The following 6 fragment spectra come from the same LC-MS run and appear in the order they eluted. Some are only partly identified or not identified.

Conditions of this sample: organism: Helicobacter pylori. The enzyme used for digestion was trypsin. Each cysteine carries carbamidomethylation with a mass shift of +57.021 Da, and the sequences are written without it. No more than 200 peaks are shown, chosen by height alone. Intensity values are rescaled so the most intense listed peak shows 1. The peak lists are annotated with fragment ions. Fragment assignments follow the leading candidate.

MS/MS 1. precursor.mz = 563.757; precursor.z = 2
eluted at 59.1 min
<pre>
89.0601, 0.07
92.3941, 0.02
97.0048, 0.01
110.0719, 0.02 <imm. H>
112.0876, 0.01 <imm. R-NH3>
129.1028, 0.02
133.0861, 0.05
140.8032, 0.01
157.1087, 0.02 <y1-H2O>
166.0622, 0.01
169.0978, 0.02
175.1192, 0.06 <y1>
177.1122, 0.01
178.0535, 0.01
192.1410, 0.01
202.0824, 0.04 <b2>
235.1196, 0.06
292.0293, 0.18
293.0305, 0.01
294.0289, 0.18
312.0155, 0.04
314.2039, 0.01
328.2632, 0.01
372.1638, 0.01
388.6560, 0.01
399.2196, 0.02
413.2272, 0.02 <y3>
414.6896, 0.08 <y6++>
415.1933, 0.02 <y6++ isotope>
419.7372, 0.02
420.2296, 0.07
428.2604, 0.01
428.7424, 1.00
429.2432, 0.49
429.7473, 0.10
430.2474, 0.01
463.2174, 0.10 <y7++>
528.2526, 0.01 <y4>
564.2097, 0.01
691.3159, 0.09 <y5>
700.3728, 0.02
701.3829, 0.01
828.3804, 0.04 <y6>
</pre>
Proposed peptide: SNPHYDTHR - very strong
Formula: C47H67N17O16; Calculated mass: 1125.4952 Da; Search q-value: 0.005; Source protein: Phenylalanine--tRNA ligase beta subunit (pheT, Q9ZKF8); Protein's organism: Helicobacter pylori; Measured neutral mass: 1125.499 Da

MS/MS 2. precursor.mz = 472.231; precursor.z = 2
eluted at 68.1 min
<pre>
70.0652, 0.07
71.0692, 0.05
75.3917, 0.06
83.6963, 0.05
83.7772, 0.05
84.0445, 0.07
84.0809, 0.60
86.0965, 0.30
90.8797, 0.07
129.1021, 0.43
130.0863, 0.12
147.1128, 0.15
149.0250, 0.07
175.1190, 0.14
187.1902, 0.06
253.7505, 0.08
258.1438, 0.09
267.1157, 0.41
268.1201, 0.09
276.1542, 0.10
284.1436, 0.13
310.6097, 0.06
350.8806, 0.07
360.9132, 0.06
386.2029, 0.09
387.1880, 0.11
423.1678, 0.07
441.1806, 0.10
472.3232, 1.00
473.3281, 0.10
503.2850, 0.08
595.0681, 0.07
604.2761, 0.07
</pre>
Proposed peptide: none found
Measured neutral mass: 942.447 Da

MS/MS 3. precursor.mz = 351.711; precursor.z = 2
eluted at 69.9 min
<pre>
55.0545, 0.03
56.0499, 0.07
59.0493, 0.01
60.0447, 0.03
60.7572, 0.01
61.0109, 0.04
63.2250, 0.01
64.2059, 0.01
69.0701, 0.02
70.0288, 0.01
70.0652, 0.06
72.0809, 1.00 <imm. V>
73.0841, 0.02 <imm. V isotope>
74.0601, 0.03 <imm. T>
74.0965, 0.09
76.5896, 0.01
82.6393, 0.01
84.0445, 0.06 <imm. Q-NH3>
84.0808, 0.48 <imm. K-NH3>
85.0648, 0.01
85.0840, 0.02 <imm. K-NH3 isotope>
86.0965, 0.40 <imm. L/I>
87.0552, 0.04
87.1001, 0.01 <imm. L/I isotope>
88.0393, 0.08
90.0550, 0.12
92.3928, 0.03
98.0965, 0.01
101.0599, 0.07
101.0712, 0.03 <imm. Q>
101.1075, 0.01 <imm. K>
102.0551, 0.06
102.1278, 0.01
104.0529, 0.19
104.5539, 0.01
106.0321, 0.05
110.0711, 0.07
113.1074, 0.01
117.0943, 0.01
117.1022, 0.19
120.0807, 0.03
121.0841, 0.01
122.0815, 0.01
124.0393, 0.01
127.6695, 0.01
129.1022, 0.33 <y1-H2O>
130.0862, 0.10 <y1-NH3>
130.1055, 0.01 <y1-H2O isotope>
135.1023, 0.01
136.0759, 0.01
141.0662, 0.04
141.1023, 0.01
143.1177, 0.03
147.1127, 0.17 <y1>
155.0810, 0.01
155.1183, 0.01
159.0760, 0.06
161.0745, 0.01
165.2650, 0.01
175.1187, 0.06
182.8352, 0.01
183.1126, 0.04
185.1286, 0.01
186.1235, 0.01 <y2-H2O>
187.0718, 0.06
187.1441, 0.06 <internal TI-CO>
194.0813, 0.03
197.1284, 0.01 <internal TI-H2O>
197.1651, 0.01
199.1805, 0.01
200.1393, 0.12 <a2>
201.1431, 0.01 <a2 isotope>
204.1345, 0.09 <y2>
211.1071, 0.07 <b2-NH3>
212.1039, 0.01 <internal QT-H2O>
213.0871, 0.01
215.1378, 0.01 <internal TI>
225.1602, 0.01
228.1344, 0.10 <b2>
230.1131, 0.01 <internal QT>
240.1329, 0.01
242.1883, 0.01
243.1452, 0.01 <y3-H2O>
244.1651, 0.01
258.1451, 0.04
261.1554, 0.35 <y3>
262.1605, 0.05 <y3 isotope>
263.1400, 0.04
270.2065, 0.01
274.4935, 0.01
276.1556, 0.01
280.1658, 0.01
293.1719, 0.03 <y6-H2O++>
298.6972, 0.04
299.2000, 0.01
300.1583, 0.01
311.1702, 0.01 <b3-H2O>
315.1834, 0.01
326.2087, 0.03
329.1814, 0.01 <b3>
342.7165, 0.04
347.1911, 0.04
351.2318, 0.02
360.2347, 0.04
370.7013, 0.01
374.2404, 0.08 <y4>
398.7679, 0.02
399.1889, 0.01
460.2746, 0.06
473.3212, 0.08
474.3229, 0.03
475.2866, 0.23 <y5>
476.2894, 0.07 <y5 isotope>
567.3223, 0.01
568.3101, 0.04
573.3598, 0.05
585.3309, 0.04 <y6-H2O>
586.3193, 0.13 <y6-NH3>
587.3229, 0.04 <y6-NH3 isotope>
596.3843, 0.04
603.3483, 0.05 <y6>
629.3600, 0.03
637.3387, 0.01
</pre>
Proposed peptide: VQTIGGK - strong
Formula: C30H55N9O10; Calculated mass: 701.4072 Da; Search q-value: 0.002; Measured neutral mass: 701.407 Da

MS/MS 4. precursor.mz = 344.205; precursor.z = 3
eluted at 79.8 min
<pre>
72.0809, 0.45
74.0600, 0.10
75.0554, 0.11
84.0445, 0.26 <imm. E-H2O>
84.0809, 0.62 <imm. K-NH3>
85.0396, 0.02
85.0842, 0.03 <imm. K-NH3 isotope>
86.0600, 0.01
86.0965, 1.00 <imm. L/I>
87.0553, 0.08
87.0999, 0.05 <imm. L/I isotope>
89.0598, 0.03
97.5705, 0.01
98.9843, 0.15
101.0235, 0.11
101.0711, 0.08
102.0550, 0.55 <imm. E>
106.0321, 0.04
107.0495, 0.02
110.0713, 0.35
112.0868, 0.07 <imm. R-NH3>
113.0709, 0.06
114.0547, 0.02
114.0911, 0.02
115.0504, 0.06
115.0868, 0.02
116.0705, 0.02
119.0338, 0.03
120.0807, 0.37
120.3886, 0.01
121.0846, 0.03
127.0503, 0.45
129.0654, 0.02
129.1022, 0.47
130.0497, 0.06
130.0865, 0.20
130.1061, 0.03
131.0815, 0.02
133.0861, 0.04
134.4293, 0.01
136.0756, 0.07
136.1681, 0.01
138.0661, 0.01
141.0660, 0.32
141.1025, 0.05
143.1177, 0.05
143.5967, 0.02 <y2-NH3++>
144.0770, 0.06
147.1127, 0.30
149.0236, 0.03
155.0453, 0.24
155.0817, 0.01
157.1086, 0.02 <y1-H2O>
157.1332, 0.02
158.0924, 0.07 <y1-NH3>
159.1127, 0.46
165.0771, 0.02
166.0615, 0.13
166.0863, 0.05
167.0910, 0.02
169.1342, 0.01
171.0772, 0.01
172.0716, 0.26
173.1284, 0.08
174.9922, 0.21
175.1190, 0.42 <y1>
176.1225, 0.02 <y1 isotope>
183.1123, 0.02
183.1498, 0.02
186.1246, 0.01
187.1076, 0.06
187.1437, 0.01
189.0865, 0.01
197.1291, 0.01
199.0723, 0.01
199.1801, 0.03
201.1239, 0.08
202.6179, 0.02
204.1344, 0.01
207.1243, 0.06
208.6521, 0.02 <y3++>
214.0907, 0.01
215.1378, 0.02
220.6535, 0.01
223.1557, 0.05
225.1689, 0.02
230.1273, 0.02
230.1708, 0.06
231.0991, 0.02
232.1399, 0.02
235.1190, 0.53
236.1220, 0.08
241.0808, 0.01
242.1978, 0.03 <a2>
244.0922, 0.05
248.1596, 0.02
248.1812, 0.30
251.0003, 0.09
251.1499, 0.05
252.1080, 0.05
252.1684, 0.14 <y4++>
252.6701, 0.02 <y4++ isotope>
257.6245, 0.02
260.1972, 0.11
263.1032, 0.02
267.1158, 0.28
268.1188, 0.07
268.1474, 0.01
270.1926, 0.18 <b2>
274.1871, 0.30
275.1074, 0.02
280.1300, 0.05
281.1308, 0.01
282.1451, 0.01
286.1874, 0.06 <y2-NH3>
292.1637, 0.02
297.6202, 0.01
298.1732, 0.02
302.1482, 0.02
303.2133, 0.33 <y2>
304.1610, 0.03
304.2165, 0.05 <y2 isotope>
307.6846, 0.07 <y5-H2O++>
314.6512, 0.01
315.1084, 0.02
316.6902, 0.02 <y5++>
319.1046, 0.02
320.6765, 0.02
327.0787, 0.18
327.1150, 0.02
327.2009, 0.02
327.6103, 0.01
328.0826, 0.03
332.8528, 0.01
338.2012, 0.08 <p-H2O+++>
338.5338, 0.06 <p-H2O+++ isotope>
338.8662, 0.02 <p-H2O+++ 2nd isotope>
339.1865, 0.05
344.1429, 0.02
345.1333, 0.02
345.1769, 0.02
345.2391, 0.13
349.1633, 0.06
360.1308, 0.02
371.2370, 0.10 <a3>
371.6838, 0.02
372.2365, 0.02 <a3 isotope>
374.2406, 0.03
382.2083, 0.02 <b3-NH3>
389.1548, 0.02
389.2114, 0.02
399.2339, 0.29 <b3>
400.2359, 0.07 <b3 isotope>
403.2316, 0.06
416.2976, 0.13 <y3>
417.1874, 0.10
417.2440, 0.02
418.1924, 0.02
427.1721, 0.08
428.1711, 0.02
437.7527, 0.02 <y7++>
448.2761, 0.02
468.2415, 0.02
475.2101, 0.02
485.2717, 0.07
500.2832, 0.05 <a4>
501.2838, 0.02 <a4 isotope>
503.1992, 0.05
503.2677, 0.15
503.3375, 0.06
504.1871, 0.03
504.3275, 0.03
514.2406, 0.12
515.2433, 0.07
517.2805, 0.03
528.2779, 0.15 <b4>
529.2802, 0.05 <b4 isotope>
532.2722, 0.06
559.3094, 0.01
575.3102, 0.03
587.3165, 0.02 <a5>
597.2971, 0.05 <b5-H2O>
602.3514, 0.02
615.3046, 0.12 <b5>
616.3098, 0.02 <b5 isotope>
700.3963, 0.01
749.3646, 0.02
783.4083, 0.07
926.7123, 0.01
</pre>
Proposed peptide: RLEESIKR - very strong
Formula: C43H79N15O14; Calculated mass: 1029.5931 Da; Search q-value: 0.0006; Source protein: Queuine tRNA-ribosyltransferase (tgt, O08314); Protein's organism: Helicobacter pylori; Measured neutral mass: 1029.593 Da

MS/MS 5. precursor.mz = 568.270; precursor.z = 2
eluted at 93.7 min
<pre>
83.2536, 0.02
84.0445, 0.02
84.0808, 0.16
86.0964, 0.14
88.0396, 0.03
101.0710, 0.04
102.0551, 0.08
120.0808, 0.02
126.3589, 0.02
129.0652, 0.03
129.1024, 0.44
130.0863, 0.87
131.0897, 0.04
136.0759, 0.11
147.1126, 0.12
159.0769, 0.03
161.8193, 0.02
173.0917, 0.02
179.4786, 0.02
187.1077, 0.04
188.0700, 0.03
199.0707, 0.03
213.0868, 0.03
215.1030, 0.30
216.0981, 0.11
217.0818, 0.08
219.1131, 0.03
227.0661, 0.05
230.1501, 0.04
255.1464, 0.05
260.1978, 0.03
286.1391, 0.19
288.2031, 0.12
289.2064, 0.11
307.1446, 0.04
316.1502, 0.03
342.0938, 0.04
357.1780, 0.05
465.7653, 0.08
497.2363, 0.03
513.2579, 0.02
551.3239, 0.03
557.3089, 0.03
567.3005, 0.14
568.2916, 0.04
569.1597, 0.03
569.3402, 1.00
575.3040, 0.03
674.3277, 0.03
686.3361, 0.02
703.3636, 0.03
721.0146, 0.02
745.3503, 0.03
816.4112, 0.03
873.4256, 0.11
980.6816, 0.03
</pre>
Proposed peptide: not identified
Measured neutral mass: 1134.525 Da

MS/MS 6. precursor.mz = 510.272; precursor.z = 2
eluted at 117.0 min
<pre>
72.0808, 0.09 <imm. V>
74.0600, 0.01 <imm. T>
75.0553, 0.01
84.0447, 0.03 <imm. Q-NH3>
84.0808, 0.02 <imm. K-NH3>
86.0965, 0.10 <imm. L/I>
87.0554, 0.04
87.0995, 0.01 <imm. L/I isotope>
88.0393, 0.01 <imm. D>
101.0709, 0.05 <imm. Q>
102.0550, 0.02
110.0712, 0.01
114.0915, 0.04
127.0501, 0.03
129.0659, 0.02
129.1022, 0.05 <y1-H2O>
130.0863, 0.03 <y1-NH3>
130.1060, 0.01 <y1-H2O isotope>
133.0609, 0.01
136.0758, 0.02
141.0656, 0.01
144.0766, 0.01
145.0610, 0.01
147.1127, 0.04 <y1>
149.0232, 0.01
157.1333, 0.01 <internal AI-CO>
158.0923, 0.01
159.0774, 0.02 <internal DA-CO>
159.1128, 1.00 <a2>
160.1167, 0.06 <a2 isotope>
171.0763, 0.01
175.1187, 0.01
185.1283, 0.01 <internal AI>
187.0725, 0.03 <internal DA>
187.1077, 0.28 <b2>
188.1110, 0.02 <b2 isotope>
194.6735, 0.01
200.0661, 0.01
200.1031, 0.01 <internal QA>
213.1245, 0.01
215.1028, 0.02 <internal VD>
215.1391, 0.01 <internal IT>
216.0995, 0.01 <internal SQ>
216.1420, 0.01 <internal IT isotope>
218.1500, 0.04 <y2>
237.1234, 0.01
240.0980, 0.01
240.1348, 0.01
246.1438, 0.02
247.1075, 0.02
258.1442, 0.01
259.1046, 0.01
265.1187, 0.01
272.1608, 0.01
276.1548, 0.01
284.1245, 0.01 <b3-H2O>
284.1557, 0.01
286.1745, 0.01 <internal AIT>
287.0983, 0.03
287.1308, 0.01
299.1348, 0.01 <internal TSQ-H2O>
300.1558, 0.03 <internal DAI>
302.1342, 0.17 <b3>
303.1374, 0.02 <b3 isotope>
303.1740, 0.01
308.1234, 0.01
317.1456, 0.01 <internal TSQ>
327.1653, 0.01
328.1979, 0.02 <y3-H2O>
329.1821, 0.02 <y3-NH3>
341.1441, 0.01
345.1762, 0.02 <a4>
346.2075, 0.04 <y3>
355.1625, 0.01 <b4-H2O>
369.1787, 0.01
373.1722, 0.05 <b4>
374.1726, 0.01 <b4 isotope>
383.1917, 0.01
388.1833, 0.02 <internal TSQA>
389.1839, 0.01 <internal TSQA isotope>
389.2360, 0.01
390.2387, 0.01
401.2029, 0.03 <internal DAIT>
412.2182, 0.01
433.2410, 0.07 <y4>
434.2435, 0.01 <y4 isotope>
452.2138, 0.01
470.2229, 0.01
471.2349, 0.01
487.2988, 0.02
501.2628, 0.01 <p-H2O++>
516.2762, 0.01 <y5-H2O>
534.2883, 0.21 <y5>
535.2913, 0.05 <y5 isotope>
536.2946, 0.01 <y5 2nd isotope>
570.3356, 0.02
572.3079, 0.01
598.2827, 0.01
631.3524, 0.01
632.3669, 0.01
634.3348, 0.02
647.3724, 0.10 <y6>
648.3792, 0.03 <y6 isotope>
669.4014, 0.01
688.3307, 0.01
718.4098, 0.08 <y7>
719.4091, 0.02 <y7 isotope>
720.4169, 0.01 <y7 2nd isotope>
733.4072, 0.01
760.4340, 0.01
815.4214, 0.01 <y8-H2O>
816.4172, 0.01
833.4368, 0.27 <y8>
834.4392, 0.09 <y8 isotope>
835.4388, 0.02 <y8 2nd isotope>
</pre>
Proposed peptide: SVDAITSQAK - very strong
Formula: C42H74N12O17; Calculated mass: 1018.5295 Da; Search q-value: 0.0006; Measured neutral mass: 1018.529 Da